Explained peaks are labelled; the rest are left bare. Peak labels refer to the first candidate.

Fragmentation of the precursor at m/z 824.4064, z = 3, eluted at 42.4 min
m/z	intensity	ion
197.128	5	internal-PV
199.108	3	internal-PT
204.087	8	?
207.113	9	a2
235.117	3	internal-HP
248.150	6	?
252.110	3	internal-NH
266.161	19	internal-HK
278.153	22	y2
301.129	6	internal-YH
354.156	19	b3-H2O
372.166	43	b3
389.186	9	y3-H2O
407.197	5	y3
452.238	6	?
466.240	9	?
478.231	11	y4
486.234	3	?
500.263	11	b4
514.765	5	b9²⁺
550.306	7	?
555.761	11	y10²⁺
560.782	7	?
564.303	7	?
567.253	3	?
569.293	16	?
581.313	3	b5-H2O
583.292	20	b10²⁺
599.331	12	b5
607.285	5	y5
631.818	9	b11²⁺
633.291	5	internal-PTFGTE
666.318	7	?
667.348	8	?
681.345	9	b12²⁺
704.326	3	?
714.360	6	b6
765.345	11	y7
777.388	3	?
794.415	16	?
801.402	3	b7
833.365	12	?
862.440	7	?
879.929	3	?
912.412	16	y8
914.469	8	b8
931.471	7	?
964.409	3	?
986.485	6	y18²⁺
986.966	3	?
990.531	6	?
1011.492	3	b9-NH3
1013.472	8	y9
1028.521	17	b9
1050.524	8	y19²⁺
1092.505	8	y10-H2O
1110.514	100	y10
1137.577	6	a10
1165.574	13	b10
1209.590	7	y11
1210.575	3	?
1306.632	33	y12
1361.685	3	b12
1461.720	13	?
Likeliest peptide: AYHKVDSINHPVPTFGTEAEMK
Estimated confidence: 99%
Other contenders: none close
Modifications: none; Formula: C110H167N29O34S; Monoisotopic mass: 2470.1951 Da; Mass error: +0.9 ppm; Intensity explained: 75%; Cleavages seen: 17 of 21; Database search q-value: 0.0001; Protein's organism: Dreissena polymorpha; Neutral mass: 2470.197 Da; Residues the ladder does not order: A1-H3, G16-T17, M21-K22

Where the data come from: The sample analysed here came from Dreissena polymorpha. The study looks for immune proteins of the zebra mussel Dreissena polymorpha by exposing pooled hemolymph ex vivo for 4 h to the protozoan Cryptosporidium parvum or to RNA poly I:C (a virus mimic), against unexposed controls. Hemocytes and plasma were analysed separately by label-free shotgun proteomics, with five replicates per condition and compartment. For digestion, trypsin was used. Note that the instrument was Q Exactive HF.